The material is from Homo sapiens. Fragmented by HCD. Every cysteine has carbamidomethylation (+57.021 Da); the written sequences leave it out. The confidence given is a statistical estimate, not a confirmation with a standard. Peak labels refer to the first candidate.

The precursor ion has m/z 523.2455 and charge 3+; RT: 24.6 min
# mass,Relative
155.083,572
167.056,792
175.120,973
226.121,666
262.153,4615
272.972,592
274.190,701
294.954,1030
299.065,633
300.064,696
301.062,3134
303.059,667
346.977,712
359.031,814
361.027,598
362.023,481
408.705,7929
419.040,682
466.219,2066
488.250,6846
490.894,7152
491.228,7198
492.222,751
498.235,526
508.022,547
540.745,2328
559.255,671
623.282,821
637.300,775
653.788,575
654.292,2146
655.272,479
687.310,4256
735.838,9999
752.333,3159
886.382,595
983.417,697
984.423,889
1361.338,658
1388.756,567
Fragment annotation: 175.12 y1 +R, 262.15 y2 +S, 488.25 y4 +PE, 408.71 y7^2+ +GRD, 466.22 y8^2+ +D, 559.26 y10^2+ +AD, 623.28 y11^2+ +Q, 687.31 y13^2+ +GA, 735.84 y14^2+ +P, 490.89 y14^3+, 637.30 b7, 752.33 b8 +D, 540.75 b11^2+ +GRD, 653.79 b13^2+ +PE, 155.08 int(PG), 226.12 int(PGA), 498.24 int(RDPE), 491.23 y14^3+ 13C
Proposed peptide: PPGAQADDGRDPESR
Estimated probability: 99%
Not ruled out: none
PTMs: none
Formula: C62H98N22O26
Monoisotopic mass: 1566.7023 Da
Error: +7.9 ppm
Explained intensity: 76%
Bonds covered: 9 of 14
From protein: E3 ubiquitin-protein ligase RNF126 (RNF126, Q9BV68)
Organism: Homo sapiens
Measured neutral mass: 1566.715 Da
Order not fixed by the main ion series: G3-A4, A6-D7, G9-D11, P12-E13